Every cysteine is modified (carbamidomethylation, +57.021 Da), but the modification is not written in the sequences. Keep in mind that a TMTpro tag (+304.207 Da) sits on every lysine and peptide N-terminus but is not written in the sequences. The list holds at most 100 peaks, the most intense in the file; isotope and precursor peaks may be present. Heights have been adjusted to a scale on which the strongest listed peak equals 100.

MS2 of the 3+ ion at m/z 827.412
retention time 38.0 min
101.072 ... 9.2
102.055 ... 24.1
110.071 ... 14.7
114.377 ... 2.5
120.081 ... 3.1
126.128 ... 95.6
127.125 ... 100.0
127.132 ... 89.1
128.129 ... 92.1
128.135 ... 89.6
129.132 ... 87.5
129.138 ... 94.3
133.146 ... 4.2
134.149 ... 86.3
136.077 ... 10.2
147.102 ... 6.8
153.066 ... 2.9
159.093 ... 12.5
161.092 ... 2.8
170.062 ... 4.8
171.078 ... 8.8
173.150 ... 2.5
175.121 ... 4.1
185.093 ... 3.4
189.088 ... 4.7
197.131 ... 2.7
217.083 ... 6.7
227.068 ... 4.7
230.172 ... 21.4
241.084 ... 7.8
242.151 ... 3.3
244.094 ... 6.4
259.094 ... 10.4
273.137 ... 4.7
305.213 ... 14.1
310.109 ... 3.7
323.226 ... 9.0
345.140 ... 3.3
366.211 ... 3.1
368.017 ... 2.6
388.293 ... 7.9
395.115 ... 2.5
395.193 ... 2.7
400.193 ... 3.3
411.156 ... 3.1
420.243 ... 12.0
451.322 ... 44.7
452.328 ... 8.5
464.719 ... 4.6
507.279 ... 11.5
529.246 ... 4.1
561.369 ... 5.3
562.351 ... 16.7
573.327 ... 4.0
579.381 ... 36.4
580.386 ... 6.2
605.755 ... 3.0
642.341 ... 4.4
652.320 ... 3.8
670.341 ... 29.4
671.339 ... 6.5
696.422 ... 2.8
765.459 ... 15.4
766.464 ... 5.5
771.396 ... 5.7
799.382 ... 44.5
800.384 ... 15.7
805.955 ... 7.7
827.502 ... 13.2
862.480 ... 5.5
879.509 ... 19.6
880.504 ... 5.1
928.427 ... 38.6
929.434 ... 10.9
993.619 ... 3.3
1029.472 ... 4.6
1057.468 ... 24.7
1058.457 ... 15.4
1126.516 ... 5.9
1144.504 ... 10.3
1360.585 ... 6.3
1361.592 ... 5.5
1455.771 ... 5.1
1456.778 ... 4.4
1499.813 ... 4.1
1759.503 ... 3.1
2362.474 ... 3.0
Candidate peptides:
1. DSYEEESTDQINWQK, 99%
Theoretical neutral mass: 2479.2000 Da; Explained intensity: 86%; Bonds covered: 12 of 14; Protein match: Exonuclease 3'-5' domain-containing protein 2 (Exd2, Q8VEG4); Precursor neutral mass: 2479.214 Da
Annotation: 451.322 is y1 | 579.381 is y2 | 765.459 is y3 | 879.509 is y4 | 420.243 is b1 | 507.279 is b2 | 670.341 is b3 | 799.382 is b4 | 928.427 is b5 | 1057.468 is b6 | 1144.504 is b7 | 1360.585 is b9 | 561.369 is y2-H2O | 562.351 is y2-NH3 | 862.480 is y4-NH3 | 642.341 is a3 | 1029.472 is a6 | 161.092 is internal-ST-CO | 171.078 is internal-ST-H2O | 189.088 is internal-ST | 217.083 is internal-ES | 241.084 is internal-EE-H2O | 242.151 is internal-QI | 244.094 is internal-DQ | 259.094 is internal-EE | 345.140 is internal-TDQ | 101.072 is imm(Q) | 102.055 is imm(E) | 136.077 is imm(Y) | 159.093 is imm(W) | 305.213 is tag ion | 126.128 is reporter | 127.125 is reporter | 127.132 is reporter | 128.129 is reporter | 128.135 is reporter | 129.132 is reporter | 129.138 is reporter | 133.146 is reporter | 134.149 is reporter | 452.328 is y1 isotope | 580.386 is y2 isotope | 671.339 is b3 isotope | 766.464 is y3 isotope | 800.384 is b4 isotope | 880.504 is y4 isotope | 929.434 is b5 isotope | 1361.592 is b9 isotope

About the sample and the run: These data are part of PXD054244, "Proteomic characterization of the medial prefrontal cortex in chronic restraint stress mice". This sample is of Mus musculus origin. Recorded for this sample: material: medial prefrontal cortex. For digestion, trypsin was used. Instrument of acquisition: Orbitrap Fusion Lumos.